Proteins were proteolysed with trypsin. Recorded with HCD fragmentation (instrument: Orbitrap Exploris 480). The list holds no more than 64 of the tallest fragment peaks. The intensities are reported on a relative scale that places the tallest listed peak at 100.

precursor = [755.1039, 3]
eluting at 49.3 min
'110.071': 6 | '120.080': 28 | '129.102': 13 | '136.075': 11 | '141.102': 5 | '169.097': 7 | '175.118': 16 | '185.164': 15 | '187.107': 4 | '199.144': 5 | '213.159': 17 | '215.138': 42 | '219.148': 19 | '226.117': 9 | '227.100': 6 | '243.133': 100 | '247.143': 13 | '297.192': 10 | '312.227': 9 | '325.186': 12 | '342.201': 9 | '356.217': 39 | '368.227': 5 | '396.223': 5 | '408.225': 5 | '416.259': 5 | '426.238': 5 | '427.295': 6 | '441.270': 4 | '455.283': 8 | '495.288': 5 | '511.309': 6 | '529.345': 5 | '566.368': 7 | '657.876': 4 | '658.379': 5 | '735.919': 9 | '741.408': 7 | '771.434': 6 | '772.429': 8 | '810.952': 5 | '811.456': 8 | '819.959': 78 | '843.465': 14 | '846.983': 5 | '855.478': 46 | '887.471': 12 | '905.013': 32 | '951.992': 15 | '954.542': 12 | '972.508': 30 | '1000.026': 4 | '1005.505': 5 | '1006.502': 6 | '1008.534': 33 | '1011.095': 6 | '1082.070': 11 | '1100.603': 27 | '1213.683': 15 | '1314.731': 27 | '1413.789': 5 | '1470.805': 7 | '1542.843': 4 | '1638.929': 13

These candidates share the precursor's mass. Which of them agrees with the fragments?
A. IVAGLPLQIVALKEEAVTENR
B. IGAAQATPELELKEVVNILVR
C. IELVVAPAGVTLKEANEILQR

C fits best.

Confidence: firm
Peak assignments: 175.118 -> y1+ | 416.259 -> y3+ | 529.345 -> y4+ | 658.379 -> y5+ | 772.429 -> y6+ | 843.465 -> y7+ | 972.508 -> y8+ | 1100.603 -> y9+ | 1213.683 -> y10+ | 1314.731 -> y11+ | 657.876 -> y11++ | 1413.789 -> y12+ | 735.919 -> y13++ | 771.434 -> y14++ | 819.959 -> y15++ | 855.478 -> y16++ | 905.013 -> y17++ | 954.542 -> y18++ | 1011.095 -> y19++ | 243.133 -> b2+ | 356.217 -> b3+ | 455.283 -> b4+ | 810.952 -> y15-H2O++ | 215.138 -> a2+ | 141.102 -> int. AP-CO | 169.097 -> int. AP | 185.164 -> int. LV-CO | 199.144 -> int. VV | 213.159 -> int. LV | 226.117 -> int. PAG | 312.227 -> int. LVV | 325.186 -> int. PAGV | 342.201 -> int. ELV | 441.270 -> int. ELVV | 811.456 -> y15-H2O++ 13C